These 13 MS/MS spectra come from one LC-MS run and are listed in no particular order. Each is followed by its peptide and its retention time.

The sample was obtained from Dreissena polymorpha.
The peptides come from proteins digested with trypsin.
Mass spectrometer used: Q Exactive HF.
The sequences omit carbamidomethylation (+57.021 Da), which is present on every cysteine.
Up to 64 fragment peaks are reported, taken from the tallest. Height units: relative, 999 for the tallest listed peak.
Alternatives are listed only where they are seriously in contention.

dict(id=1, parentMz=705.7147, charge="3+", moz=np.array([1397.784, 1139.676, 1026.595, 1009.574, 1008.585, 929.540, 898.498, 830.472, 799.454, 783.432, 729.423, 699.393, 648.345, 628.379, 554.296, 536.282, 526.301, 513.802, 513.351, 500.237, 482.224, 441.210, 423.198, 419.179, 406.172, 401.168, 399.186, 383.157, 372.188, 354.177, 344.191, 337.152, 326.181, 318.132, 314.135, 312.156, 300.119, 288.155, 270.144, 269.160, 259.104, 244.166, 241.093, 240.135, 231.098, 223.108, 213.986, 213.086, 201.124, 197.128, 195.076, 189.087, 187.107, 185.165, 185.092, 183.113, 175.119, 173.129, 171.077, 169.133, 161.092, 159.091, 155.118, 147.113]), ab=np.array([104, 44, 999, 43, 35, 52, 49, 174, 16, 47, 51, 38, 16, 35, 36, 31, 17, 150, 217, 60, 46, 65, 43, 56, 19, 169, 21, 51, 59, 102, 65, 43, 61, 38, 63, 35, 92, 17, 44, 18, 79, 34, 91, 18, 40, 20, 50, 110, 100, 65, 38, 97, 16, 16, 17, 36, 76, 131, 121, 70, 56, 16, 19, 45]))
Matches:
- STETVSIGGGSIPVTTDLRPK (confidence 99%)
Explained peaks:
- y9+, 1026.60
- y4+, 513.35
- y7+, 830.47
- b4-H2O+, 401.17
- y9++, 513.80
- internal-TV-CO, 173.13
- b2-H2O+, 171.08
- internal-TE-H2O, 213.09
- y14+, 1397.78
- internal-TV, 201.12
- b2+, 189.09
- b3-H2O+, 300.12
- internal-GGGS, 259.10
- internal-PV-CO, 169.13
- internal-PV, 197.13
- b5-H2O+, 500.24
- a2+, 161.09
- b4+, 419.18
- y8+, 929.54
- y6+, 729.42
- y1+, 147.11
- y10+, 1139.68
- internal-TVS-H2O, 270.14
- y9-NH3+, 1009.57
- internal-TE, 231.10
- b3+, 318.13
- y14++, 699.39
- internal-TV-H2O, 183.11
- y9-H2O+, 1008.59
- y5+, 628.38
- y2+, 244.17
- internal-TVS, 288.16
- internal-VS, 187.11
- y16++, 799.45
RT: 58.7 min

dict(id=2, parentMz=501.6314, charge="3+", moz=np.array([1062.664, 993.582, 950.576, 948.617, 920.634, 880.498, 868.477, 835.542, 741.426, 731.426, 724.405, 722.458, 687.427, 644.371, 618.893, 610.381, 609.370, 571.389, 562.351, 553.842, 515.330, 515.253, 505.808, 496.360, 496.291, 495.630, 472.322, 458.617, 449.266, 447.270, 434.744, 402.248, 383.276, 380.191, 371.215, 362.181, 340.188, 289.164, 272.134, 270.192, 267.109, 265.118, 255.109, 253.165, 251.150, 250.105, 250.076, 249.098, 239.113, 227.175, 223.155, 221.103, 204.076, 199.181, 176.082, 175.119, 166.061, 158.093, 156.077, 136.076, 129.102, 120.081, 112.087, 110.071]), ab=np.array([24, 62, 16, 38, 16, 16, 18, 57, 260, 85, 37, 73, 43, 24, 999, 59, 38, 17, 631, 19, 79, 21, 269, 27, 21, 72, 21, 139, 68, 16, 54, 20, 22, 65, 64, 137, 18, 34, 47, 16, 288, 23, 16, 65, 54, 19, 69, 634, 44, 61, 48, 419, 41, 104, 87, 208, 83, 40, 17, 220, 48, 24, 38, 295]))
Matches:
- EHLILRPELINR (confidence 99%)
Explained peaks:
- y10++, 618.89
- b2-H2O+, 249.10
- y9++, 562.35
- Imm-H, 110.07
- b2+, 267.11
- y8++, 505.81
- y6+, 741.43
- y1+, 175.12
- y11+++, 458.62
- b3-H2O+, 362.18
- internal-LI-CO, 199.18
- y4+, 515.33
- parent-H2O+++, 495.63
- y7++, 449.27
- b3+, 380.19
- y6++, 371.22
- y8-NH3+, 993.58
- internal-LI, 227.18
- y10-NH3++, 610.38
- internal-HL, 251.15
- internal-HL-CO, 223.16
- y2-NH3+, 272.13
- a2+, 239.11
- y11++, 687.43
- y1-NH3+, 158.09
- Imm-R-NH3, 112.09
- y6-NH3+, 724.41
- y2+, 289.16
- internal-LILR, 496.36
- y5+, 644.37
- internal-ILR, 383.28
- internal-LRPE, 496.29
- y3+, 402.25
- y9-NH3++, 553.84
- internal-PEL, 340.19
- y7-NH3+, 880.50
- internal-LR, 270.19
RT: 46.6 min

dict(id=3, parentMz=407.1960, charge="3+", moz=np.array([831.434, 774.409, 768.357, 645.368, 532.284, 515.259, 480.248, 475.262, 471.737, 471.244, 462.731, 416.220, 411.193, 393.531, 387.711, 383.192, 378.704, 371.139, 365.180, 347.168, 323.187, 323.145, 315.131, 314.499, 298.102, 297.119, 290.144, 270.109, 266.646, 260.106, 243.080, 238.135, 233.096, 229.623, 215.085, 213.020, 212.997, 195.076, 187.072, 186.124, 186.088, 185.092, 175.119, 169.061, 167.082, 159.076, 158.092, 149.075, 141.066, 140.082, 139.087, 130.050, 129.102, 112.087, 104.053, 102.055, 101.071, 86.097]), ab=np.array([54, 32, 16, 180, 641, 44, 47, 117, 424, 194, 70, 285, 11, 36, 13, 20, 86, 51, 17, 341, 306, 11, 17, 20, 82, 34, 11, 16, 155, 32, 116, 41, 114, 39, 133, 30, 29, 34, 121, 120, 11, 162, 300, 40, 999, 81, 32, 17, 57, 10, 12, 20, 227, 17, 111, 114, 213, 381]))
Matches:
- EMQGELGKGDR (confidence 99%)
Explained peaks:
- y5+, 532.28
- y9-NH3++, 471.74
- Imm-L/I, 86.10
- y3+, 347.17
- y6++, 323.19
- y1+, 175.12
- y8++, 416.22
- Imm-Q, 101.07
- y9-H2O++, 471.24
- y6+, 645.37
- y5++, 266.65
- internal-GE, 187.07
- internal-GK, 186.12
- y4+, 475.26
- b2-H2O+, 243.08
- a1+, 102.06
- a2+, 233.10
- Imm-M, 104.05
- y7-H2O++, 378.70
- internal-GE-CO, 159.08
- y8+, 831.43
- b3-H2O+, 371.14
- y9++, 480.25
- y5-NH3+, 515.26
- y4++, 238.14
- internal-GE-H2O, 169.06
- y4-NH3++, 229.62
- internal-QGE-H2O, 297.12
- internal-MQ, 260.11
- y1-NH3+, 158.09
- y7+, 774.41
- Imm-R-NH3, 112.09
- internal-QGE, 315.13
- y7++, 387.71
- y2+, 290.14
- internal-QG, 186.09
RT: 17.5 min

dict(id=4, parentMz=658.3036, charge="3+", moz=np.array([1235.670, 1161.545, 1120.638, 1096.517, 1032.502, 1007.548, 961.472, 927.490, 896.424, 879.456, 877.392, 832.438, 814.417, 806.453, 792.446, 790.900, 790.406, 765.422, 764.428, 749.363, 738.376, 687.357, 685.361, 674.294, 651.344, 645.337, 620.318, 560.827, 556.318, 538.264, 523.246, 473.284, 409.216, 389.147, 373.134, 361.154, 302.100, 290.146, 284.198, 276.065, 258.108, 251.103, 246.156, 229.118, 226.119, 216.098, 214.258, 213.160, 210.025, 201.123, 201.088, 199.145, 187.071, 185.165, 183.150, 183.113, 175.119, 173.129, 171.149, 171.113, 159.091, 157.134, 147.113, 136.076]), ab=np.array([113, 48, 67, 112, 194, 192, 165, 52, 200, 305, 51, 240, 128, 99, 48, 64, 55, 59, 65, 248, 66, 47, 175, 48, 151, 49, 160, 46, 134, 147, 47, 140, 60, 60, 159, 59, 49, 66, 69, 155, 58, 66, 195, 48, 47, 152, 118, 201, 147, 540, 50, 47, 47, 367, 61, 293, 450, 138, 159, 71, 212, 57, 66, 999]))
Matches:
- IVAADDYEAEFEM[+15.9949]NLAR (confidence 99%)
Explained peaks:
- Imm-Y, 136.08
- y1+, 175.12
- a2+, 185.17
- y6+, 749.36
- y7-CH4SO+, 832.44
- b2+, 213.16
- y7+, 896.42
- y2+, 246.16
- y6-CH4SO+, 685.36
- y8-CH4SO+, 961.47
- y5+, 620.32
- internal-AADD, 373.13
- y4+, 473.28
- y5-CH4SO+, 556.32
- y9+, 1096.52
- b3+, 284.20
- internal-AAD, 258.11
- b8+, 877.39
- internal-ADD, 302.10
RT: 73.4 min

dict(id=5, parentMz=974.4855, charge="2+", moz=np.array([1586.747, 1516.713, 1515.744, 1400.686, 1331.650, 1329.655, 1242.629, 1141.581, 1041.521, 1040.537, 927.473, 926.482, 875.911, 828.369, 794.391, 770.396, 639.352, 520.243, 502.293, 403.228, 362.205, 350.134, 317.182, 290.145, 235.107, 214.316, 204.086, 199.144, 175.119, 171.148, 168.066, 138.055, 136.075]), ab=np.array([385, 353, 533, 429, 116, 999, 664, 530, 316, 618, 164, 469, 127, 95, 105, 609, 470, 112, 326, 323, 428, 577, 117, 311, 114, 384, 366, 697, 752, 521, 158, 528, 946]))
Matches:
- VVYADASTTNGVMHVIDR (confidence 99%)
Explained peaks:
- y12+, 1329.66
- Imm-Y, 136.08
- y1+, 175.12
- b2+, 199.14
- y11+, 1242.63
- y9+, 1040.54
- y6+, 770.40
- internal-YAD, 350.13
- y14+, 1515.74
- y10+, 1141.58
- a2+, 171.15
- y5+, 639.35
- y8+, 926.48
- y13+, 1400.69
- b3+, 362.21
- y15+, 1586.75
- y4+, 502.29
- y3+, 403.23
- y2+, 290.15
- internal-YA, 235.11
RT: 56.1 min

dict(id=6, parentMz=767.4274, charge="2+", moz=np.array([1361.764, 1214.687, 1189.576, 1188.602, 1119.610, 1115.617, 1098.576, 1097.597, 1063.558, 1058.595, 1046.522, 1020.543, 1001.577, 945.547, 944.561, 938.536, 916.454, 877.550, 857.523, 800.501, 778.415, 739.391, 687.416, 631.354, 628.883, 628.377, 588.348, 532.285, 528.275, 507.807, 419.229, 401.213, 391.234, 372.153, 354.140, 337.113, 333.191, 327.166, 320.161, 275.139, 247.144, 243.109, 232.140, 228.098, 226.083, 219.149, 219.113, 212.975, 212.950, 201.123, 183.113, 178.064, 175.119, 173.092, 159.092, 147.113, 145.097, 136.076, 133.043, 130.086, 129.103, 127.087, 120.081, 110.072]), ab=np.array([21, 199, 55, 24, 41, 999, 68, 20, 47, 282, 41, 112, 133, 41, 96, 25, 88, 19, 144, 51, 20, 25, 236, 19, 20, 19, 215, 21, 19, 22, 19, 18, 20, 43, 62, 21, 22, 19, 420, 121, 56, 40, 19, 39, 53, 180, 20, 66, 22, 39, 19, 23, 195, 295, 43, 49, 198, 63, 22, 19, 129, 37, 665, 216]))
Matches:
- TAFVGGGSGIVGSGIVR (confidence 90%)
Explained peaks:
- y13+, 1115.62
- Imm-F, 120.08
- b3+, 320.16
- b2+, 173.09
- y12+, 1058.60
- y7+, 687.42
- y6+, 588.35
- y14+, 1214.69
- a2+, 145.10
- y1+, 175.12
- internal-FV-CO, 219.15
- y9+, 857.52
- y11+, 1001.58
- y10+, 944.56
- internal-FV, 247.14
- y8+, 800.50
- y15+, 1361.76
- a4+, 391.23
- y13-H2O+, 1097.60
- internal-AF, 219.11
- b4+, 419.23
RT: 61.6 min

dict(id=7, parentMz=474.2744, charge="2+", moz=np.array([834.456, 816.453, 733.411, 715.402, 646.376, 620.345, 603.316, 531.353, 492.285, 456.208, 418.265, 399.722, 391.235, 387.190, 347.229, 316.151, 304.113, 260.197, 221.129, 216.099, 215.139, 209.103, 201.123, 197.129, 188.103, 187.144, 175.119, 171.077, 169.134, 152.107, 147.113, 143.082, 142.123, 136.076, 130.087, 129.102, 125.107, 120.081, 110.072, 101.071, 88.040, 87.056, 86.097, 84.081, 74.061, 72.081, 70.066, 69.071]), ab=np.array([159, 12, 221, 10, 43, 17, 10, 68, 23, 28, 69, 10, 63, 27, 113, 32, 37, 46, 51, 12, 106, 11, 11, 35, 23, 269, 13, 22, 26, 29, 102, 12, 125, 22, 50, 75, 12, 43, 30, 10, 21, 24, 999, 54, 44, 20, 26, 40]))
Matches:
- ITSDIASLK (confidence 99%)
Explained peaks:
- Imm-L/I, 86.10
- a2+, 187.14
- y7+, 733.41
- y8+, 834.46
- y3+, 347.23
- b2+, 215.14
- y1+, 147.11
- y1-H2O+, 129.10
- y4+, 418.27
- y5+, 531.35
- Imm-K-NH3, 84.08
- y1-NH3+, 130.09
- y2+, 260.20
- Imm-T, 74.06
- y6+, 646.38
- internal-TSD, 304.11
- b2-H2O+, 197.13
- internal-SDI, 316.15
- internal-SDIA, 387.19
- Imm-D, 88.04
- y8-H2O+, 816.45
- y4-NH3++, 201.12
- y7-H2O+, 715.40
RT: 41.5 min

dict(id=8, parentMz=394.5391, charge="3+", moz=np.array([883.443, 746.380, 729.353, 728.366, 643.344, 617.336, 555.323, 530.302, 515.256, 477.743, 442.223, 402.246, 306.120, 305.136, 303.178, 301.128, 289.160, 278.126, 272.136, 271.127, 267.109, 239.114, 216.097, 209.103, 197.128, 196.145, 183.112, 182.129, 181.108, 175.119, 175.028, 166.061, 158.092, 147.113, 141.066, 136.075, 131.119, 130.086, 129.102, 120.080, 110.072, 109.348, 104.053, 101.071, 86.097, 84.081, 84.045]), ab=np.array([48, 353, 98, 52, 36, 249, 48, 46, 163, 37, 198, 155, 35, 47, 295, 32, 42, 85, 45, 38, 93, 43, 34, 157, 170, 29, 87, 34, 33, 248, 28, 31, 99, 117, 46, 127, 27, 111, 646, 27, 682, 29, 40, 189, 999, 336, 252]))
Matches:
- LNAHESQLNR (confidence 99%)
Explained peaks:
- Imm-L/I, 86.10
- Imm-H, 110.07
- y6+, 746.38
- Imm-E-H2O, 84.05
- y5+, 617.34
- y1+, 175.12
- y7++, 442.22
- Imm-Q, 101.07
- internal-AH, 209.10
- y3+, 402.25
- y1-NH3+, 158.09
- y6-NH3+, 729.35
- internal-HE, 267.11
- y6-H2O+, 728.37
- y7+, 883.44
- y4+, 530.30
- y2-NH3+, 272.14
- internal-HE-CO, 239.11
- y2+, 289.16
- y8++, 477.74
- internal-SQ, 216.10
- internal-AH-CO, 181.11
RT: 16.3 min

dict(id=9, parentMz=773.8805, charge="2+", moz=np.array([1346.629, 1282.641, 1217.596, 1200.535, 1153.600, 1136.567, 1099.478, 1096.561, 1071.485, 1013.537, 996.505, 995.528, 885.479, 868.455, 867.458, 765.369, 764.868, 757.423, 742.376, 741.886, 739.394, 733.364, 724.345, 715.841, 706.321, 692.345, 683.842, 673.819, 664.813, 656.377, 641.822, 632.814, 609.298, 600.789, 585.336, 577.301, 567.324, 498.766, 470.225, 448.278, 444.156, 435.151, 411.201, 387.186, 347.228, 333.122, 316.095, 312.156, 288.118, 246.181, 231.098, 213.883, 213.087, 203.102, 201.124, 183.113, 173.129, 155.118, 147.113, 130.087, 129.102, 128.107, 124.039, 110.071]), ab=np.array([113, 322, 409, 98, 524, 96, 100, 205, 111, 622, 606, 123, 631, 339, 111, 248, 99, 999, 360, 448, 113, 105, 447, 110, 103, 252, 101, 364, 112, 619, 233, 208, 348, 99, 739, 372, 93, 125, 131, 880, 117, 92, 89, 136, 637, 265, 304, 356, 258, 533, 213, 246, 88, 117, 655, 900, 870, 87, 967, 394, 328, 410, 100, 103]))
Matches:
- VTEGM[+15.9949]QQTAHTTVK (confidence 99%)
Explained peaks:
- y7+, 757.42
- y1+, 147.11
- b2-H2O+, 183.11
- y4+, 448.28
- a2+, 173.13
- y5+, 585.34
- b2+, 201.12
- y3+, 347.23
- y8+, 885.48
- y9+, 1013.54
- y6+, 656.38
- y9-NH3+, 996.51
- y2+, 246.18
- y11-CH4SO+, 1153.60
- parent-CH4SO++, 741.89
- y13++, 724.35
- y11+, 1217.60
- y1-NH3+, 130.09
- y11-CH4SO++, 577.30
- y12++, 673.82
- b3-H2O+, 312.16
- y11++, 609.30
- y8-NH3+, 868.46
- y1-H2O+, 129.10
- y12-CH4SO+, 1282.64
- internal-GM[+15.9949]Q, 333.12
- internal-TEG, 288.12
- y13-CH4SO++, 692.35
- parent-NH3++, 765.37
- y12-CH4SO++, 641.82
- internal-TE, 231.10
- b4+, 387.19
- b5-CH4SO+, 470.23
- y9-NH3++, 498.77
- y9-H2O+, 995.53
- internal-TT, 203.10
- y12+, 1346.63
- y12-H2O++, 664.81
- y8-H2O+, 867.46
- a10+, 1071.49
- y13-NH3++, 715.84
- Imm-H, 110.07
- b10+, 1099.48
- y11-NH3++, 600.79
- parent-H2O++, 764.87
- b11+, 1200.54
- y5-H2O+, 567.32
- internal-TEGM[+15.9949], 435.15
- internal-TAHT, 411.20
- internal-TE-H2O, 213.09
RT: 12.8 min

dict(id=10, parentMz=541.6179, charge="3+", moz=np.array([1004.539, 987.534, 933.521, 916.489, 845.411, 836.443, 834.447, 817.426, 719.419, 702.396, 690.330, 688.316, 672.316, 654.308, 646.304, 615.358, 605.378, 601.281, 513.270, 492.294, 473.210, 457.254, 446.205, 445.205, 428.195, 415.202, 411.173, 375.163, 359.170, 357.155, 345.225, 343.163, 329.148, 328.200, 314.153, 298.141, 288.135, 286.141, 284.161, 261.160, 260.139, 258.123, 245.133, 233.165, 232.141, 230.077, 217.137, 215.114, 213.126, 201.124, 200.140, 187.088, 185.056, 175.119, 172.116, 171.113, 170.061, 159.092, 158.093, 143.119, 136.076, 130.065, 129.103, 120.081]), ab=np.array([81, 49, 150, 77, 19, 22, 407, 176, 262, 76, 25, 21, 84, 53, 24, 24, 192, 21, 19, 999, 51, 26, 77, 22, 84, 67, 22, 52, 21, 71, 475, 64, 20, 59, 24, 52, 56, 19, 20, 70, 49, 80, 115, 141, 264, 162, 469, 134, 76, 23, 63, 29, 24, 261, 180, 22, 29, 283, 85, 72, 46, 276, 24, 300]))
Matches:
- MLSTWAVDNLFIGR (confidence 99%)
Explained peaks:
- y4+, 492.29
- y3+, 345.23
- a2+, 217.14
- y7+, 834.45
- Imm-F, 120.08
- Imm-W, 159.09
- y2+, 232.14
- y6+, 719.42
- y1+, 175.12
- y5+, 605.38
- y7-NH3+, 817.43
- internal-DN, 230.08
- y8+, 933.52
- internal-LF-CO, 233.17
- y2-NH3+, 215.11
- b2+, 245.13
- y1-NH3+, 158.09
- b6-H2O+, 672.32
- internal-WA, 258.12
- internal-STWA, 446.21
- y8-NH3+, 916.49
- y6-NH3+, 702.40
- internal-AV-CO, 143.12
- internal-LF, 261.16
- b4-H2O+, 415.20
- internal-DNL, 343.16
- y3-NH3+, 328.20
- internal-TW, 288.14
- y9-NH3+, 987.53
- internal-TW-CO, 260.14
- b6+, 690.33
- b3-H2O+, 314.15
- internal-LS, 201.12
- internal-AV, 171.11
- b5-H2O+, 601.28
- internal-TWA, 359.17
- internal-VDN, 329.15
- internal-AVD, 286.14
RT: 82.9 min

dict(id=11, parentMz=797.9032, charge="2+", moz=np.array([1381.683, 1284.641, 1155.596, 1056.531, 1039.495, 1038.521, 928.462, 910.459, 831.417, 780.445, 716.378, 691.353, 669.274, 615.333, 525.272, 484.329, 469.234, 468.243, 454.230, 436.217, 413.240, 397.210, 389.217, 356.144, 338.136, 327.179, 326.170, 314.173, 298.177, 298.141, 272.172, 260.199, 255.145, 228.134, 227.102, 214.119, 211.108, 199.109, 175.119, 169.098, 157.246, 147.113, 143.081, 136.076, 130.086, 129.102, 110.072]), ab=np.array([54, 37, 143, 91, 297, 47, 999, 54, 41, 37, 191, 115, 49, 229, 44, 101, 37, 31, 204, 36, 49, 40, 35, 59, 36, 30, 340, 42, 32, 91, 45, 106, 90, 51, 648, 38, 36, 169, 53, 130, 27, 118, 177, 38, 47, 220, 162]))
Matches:
- AAAPEVQPDTPEELK (confidence 99%)
Explained peaks:
- y8+, 928.46
- internal-PE, 227.10
- internal-PEV, 326.17
- y9-NH3+, 1039.50
- y5+, 615.33
- y1-H2O+, 129.10
- internal-PEVQ, 454.23
- y6+, 716.38
- b2+, 143.08
- internal-TP, 199.11
- y10+, 1155.60
- internal-AP, 169.10
- y1+, 147.11
- y12++, 691.35
- y2+, 260.20
- y9+, 1056.53
- internal-APE, 298.14
- internal-PEE, 356.14
- y12+, 1381.68
- y8-H2O+, 910.46
- internal-VQ, 228.13
- internal-PDTPEE, 669.27
- y9-H2O+, 1038.52
- y1-NH3+, 130.09
- y7+, 831.42
- internal-APEV, 397.21
- b3+, 214.12
- internal-PEEL, 469.23
- y11+, 1284.64
- internal-PEE-H2O, 338.14
RT: 44.0 min

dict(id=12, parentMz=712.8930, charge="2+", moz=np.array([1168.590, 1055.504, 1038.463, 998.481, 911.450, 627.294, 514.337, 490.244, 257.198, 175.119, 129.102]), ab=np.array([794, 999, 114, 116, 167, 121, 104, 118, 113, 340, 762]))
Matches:
- KKIGSGQVHWER (confidence 99%)
Explained peaks:
- y9+, 1055.50
- y10+, 1168.59
- y1+, 175.12
- y7+, 911.45
- y3+, 490.24
- y8+, 998.48
- b2+, 257.20
- b5+, 514.34
RT: 17.1 min

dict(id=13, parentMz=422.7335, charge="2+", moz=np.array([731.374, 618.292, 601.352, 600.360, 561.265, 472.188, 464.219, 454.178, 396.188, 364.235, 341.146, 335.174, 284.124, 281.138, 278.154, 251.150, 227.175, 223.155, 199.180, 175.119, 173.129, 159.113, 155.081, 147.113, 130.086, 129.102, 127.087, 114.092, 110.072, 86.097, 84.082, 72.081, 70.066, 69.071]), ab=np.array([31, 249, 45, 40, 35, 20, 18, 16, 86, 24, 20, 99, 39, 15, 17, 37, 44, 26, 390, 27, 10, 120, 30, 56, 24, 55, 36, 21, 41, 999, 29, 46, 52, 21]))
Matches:
- IIGPEGMK (confidence 99%)
Explained peaks:
- Imm-L/I, 86.10
- a2+, 199.18
- y6+, 618.29
- y3+, 335.17
- y1+, 147.11
- y1-H2O+, 129.10
- Imm-P, 70.07
- b2+, 227.18
- internal-GPE, 284.12
- internal-GP-CO, 127.09
- y5+, 561.27
- y7+, 731.37
- internal-GP, 155.08
- Imm-K-NH3, 84.08
- y1-NH3+, 130.09
- internal-GPEG, 341.15
- y4+, 464.22
- y2+, 278.15
- y5++, 281.14
RT: 35.8 min